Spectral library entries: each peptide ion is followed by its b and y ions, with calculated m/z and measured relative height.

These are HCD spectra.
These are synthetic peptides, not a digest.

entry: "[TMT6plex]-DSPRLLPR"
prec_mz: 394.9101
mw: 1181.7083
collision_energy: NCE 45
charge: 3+
mass: [175.1190,193.1315,272.1717,343.1952,345.1971,376.2505,385.2558,399.7372,419.7665,432.2292,456.2792,498.3398,529.2819]
rel: [97,2,61,69,100,5,24,7,11,90,1,37,3]
ion: ["y1+","y3++","y2+","b4++","b1+","y6++","y3+","b5++","y7++","b2+","b6++","y4+","b3+"]

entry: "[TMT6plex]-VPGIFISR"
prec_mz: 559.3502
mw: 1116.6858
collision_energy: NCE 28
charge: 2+
mass: [175.1190,262.1510,329.2386,395.2345,522.3035,596.3969,743.4653,789.4617,856.5494,943.5814]
rel: [28,3,100,2,3,8,12,95,6,8]
ion: ["y1+","y2+","b1+","y7++","y4+","b4+","b5+","y7+","b6+","b7+"]

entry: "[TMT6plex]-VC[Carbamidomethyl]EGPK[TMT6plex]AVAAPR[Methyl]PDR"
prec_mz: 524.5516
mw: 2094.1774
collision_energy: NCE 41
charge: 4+
mass: [175.1190,290.1459,327.6877,329.2386,363.2063,387.1987,398.7249,448.2591,474.2910,483.7776,489.2693,493.2982,536.3124,565.3256,570.3359,589.6559,600.8442,618.3119,641.0292,650.3784,654.3682,675.3333,685.8970,721.4155,725.4053,739.4437,796.4424,883.9803]
rel: [100,3,10,54,6,34,4,4,12,7,48,27,7,51,3,29,43,48,31,27,13,63,24,11,6,7,5,15]
ion: ["y1+","y2+","y5++","b1+","y6++","y3+","y7++","y8++","y11+++","y9++","b2+","y12+++","y13+++","b6++","b12+++","y14+++","b7++","b3+","b14+++","b8++","y5+","b4+","b9++","b10++","y6+","y12++","y7+","y14++"]

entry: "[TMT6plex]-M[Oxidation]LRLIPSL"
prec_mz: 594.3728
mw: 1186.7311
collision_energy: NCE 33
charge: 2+
mass: [132.1019,219.1339,316.1867,377.2056,380.2411,429.2708,436.7831,485.3095,528.8255,542.3548,646.3908,698.4559,759.4749,811.5400,872.5589,969.6117]
rel: [3,9,100,6,7,4,25,8,13,1,2,4,2,9,12,10]
ion: ["y1+","y2+","y3+","b1+","b4++","y4+","b5++","b6++","b7++","y5+","b3+","y6+","b4+","y7+","b5+","b6+"]

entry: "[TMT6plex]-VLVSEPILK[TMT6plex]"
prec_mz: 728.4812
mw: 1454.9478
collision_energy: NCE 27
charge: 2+
mass: [329.2386,376.2757,442.3227,489.3598,541.3911,602.4438,628.4232,699.4966,757.4657,828.5392,854.5185,915.5712,967.6025,1014.6396,1080.6866,1127.7238]
rel: [67,36,50,17,57,2,17,100,76,10,3,42,8,21,10,33]
ion: ["b1+","y1+","b2+","y2+","b3+","y3+","b4+","y4+","b5+","y5+","b6+","y6+","b7+","y7+","b8+","y8+"]

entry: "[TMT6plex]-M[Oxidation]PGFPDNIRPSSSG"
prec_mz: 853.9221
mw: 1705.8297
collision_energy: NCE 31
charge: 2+
mass: [377.2056,434.1881,590.2892,637.3317,665.8229,678.3483,817.4163,890.4280,1029.4960,1176.5643,1233.5858,1330.6385]
rel: [100,18,5,18,18,18,91,18,36,5,5,100]
ion: ["b1+","y5+","y6+","b9++","y13++","b4+","y8+","b6+","y10+","y11+","y12+","y13+"]

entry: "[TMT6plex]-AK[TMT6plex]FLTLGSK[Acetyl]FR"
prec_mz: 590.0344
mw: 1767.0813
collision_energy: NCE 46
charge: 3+
mass: [175.1190,301.2073,322.1874,329.7362,403.2704,459.8125,492.2929,510.3363,566.8784,579.3250,595.3891,636.3464,638.9051,658.4652,749.4304,805.5336,850.4781,918.6177,963.5622,1019.6653,1110.6306]
rel: [100,44,22,51,65,54,14,65,25,10,48,50,11,13,31,14,44,8,27,6,20]
ion: ["y1+","b1+","y2+","b2++","b3++","b4++","y3+","b5++","b6++","y4+","b7++","y5+","b8++","b2+","y6+","b3+","y7+","b4+","y8+","b5+","y9+"]

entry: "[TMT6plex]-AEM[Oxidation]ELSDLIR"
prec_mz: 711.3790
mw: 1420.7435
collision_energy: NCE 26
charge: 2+
mass: [175.1190,288.2030,301.2073,401.2871,430.2499,516.3140,577.2853,603.3461,706.3279,716.4301,819.4120,845.4727,906.4440,992.5081,1021.4709,1121.5507,1134.5551,1247.6390]
rel: [59,5,15,100,21,5,5,7,16,21,9,5,5,15,71,8,18,25]
ion: ["y1+","y2+","b1+","y3+","b2+","y4+","b3+","y5+","b4+","y6+","b5+","y7+","b6+","y8+","b7+","y9+","b8+","b9+"]

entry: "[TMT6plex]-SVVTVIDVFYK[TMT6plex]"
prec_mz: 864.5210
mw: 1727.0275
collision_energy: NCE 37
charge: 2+
mass: [317.2022,376.2757,416.2707,515.3391,539.3391,616.3867,686.4075,715.4551,785.4759,828.5392,900.5028,943.5662,1013.5869,1042.6345,1112.6553,1189.7030,1213.7030,1312.7714,1352.7664,1411.8398]
rel: [69,100,67,54,42,59,34,44,43,20,28,56,31,22,10,11,17,11,8,7]
ion: ["b1+","y1+","b2+","b3+","y2+","b4+","y3+","b5+","y4+","b6+","y5+","b7+","y6+","b8+","y7+","b9+","y8+","y9+","b10+","y10+"]